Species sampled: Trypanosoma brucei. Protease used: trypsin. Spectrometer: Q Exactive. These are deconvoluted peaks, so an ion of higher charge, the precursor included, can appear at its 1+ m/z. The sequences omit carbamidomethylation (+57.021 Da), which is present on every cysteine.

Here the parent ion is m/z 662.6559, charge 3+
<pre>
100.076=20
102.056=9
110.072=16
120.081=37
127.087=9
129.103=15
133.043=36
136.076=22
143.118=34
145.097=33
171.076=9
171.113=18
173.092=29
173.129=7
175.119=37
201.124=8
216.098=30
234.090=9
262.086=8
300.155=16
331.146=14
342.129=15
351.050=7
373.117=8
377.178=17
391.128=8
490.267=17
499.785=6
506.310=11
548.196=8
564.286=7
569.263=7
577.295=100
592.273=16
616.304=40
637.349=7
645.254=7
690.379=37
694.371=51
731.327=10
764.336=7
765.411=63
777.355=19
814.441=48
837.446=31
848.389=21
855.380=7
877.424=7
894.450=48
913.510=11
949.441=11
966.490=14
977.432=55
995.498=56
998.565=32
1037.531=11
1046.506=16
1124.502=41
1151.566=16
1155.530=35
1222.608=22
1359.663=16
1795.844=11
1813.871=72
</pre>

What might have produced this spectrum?
1. ATPEDLHANAEFISLSDR (very strong, 99%)

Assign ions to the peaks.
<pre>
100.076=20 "?"
102.056=9 "E immonium"
110.072=16 "H immonium"
120.081=37 "F immonium"
127.087=9 "?"
129.103=15 "?"
133.043=36 "?"
136.076=22 "?"
143.118=34 "?"
145.097=33 "a2"
171.076=9 "?"
171.113=18 "?"
173.092=29 "b2"
173.129=7 "?"
175.119=37 "y1"
201.124=8 "?"
216.098=30 "?"
234.090=9 "?"
262.086=8 "?"
300.155=16 "?"
331.146=14 "?"
342.129=15 "internal PED"
351.050=7 "?"
373.117=8 "?"
377.178=17 "y3"
391.128=8 "?"
490.267=17 "y4"
499.785=6 "?"
506.310=11 "?"
548.196=8 "?"
564.286=7 "?"
569.263=7 "?"
577.295=100 "y5"
592.273=16 "internal PEDLH"
616.304=40 "?"
637.349=7 "?"
645.254=7 "?"
690.379=37 "y6"
694.371=51 "?"
731.327=10 "?"
764.336=7 "?"
765.411=63 "?"
777.355=19 "?"
814.441=48 "?"
837.446=31 "y7"
848.389=21 "?"
855.380=7 "?"
877.424=7 "?"
894.450=48 "?"
913.510=11 "?"
949.441=11 "b9"
966.490=14 "y8"
977.432=55 "?"
995.498=56 "?"
998.565=32 "?"
1037.531=11 "y9"
1046.506=16 "?"
1124.502=41 "?"
1151.566=16 "y10"
1155.530=35 "?"
1222.608=22 "y11"
1359.663=16 "y12"
1795.844=11 "?"
1813.871=72 "y16"
</pre>

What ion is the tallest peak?
m/z 577.295 is due to y5, that is, the last 5 residues (SLSDR), charge 1+.

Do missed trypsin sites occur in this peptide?
None.

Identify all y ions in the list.
y1, y3, y4, y5, y6, y7, y8, y9, y10, y11, y12 and y16.

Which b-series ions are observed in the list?
b2 and b9.